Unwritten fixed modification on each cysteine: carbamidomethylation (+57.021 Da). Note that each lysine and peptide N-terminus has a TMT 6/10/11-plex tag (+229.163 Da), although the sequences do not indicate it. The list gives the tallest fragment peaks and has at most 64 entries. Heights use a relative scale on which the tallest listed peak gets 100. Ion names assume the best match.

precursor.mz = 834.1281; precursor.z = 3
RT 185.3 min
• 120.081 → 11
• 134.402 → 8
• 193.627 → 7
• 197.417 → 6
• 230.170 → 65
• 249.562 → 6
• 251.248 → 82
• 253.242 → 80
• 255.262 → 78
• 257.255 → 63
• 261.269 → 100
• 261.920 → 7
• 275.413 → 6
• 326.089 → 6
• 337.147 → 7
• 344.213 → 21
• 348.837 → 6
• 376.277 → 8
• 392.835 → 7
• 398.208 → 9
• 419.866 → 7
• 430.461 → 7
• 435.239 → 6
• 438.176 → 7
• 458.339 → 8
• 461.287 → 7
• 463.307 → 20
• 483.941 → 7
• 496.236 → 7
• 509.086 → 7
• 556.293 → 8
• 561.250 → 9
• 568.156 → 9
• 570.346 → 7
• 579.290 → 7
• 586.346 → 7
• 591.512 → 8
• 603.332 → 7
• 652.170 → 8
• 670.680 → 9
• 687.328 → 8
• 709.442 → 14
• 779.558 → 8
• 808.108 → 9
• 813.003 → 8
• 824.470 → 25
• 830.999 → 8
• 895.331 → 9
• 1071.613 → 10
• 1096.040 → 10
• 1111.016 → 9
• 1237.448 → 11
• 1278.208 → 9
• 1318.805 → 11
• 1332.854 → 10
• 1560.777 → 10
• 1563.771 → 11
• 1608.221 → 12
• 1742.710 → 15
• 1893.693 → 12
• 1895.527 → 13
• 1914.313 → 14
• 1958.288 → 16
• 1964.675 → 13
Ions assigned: 376.277 (y1); 463.307 (y2); 709.442 (y4); 824.470 (y5); 344.213 (b1); 556.293 (b3); 120.081 (imm. F); 230.170 (intact tag)
First choice: NPDKWSTEFIDFVSK 0.90
Mods: only the fixed ones; Elemental formula: C108[13C]12H181N22[15N]3O32; Theoretical neutral mass: 2499.3618 Da; Precursor mass error: +0.3 ppm; Intensity explained: 17%; Bond coverage: 6 of 14; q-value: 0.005

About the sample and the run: Origin (species): Mytilus galloprovincialis. Recorded for this sample: run type: fraction series; material: gills; mixed conditions: control, solvent control (acetone) and TDCPP 10 µg/L at 7 and 28 days; extract: high pH reversed-phase peptide fraction; fraction: fraction 6. Enzyme: trypsin. Note that the instrument was LTQ Orbitrap Elite.